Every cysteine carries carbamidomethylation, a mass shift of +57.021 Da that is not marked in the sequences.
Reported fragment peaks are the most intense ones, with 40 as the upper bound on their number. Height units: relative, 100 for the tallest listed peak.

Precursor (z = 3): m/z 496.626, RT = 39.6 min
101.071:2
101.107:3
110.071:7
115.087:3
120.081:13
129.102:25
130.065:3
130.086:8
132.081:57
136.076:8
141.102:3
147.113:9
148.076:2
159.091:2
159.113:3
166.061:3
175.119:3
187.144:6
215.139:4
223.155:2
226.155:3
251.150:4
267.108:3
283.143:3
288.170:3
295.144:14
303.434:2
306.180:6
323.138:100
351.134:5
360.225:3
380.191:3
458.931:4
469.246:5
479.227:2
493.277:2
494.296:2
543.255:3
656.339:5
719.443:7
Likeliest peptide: IHELYLPKFSIK (confident, 99%)
Mods: none
Chemical formula: C73H114N16O17
Calculated mass: 1486.8548 Da
Bond coverage: 8 of 11
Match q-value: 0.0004
Stretches of unproven order: P7-K8, F9-I11
Fragment ions:
- 101.107: imm K
- 110.071: imm H
- 120.081: imm F
- 129.102: y(1)-H2O
- 130.086: y(1)-NH3
- 136.076: imm Y
- 147.113: y(1)
- 223.155: a(2)
- 251.150: b(2)
- 360.225: y(6)++
- 380.191: b(3)
- 458.931: y(11)+++
- 493.277: b(4)
- 494.296: y(4)
- 543.255: int. HELY
- 656.339: b(5)
- 719.443: y(6)

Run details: The digestion used trypsin. Acquisition was done on Q Exactive HF-X.